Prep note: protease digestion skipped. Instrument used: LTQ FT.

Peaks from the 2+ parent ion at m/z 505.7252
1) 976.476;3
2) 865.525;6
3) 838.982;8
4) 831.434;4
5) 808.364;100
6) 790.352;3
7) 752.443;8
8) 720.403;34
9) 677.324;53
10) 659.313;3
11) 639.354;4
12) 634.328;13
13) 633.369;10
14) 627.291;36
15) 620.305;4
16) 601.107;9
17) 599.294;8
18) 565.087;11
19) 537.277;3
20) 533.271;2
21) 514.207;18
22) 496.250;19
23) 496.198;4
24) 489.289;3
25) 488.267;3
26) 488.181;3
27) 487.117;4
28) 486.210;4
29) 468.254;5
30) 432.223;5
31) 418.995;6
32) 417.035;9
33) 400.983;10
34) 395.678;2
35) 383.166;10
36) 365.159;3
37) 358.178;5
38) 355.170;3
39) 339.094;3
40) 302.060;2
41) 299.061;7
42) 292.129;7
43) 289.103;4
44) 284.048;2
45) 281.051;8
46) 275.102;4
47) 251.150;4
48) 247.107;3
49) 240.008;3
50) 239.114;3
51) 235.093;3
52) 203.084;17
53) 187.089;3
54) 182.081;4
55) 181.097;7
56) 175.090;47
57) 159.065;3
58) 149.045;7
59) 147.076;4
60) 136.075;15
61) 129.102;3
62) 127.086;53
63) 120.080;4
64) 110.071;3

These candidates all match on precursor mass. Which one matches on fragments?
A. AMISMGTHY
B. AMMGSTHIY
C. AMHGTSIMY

Candidate B.

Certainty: 99%
Fragment annotation: 110.07 -> H immonium; 136.08 -> Y immonium; 175.09 -> a(2); 182.08 -> y(1); 203.08 -> b(2); 383.17 -> GSTH internal; 395.68 -> y(7)-H2O^2; 432.22 -> y(3); 533.27 -> y(4); 620.31 -> y(5); 659.31 -> y(6)-H2O; 677.32 -> y(6); 790.35 -> y(7)-H2O; 808.36 -> y(7)